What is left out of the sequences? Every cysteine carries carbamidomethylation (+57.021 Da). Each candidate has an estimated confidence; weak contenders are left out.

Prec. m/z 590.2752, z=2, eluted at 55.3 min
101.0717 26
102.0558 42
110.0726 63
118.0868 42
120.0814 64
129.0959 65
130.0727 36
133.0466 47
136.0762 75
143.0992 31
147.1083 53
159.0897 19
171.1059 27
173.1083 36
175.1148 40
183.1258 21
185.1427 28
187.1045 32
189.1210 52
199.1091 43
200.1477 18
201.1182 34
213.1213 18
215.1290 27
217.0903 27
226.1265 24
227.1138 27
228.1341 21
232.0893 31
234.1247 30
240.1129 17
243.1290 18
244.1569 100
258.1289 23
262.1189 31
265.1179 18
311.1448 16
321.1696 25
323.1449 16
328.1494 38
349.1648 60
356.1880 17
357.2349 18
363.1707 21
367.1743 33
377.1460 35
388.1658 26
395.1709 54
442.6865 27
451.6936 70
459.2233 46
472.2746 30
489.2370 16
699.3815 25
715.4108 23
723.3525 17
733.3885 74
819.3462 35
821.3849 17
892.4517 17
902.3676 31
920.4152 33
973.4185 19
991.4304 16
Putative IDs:
1. QGHFYGETAAV (0.60)
Neutral mass: 1178.536 Da
Annotated peaks:
- 101.0717: a1
- 102.0558: E immonium
- 110.0726: H immonium
- 118.0868: y1
- 120.0814: F immonium
- 136.0762: Y immonium
- 189.1210: y2
- 323.1449: b3
- 451.6936: b8-18^2
- 819.3462: b7
- 973.4185: b9-18
- 991.4304: b9

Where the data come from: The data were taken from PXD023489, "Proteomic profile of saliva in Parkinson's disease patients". The sample was taken from Homo sapiens. Experimental condition: material: saliva. The peptides come from proteins digested with trypsin. Data acquired on Q Exactive.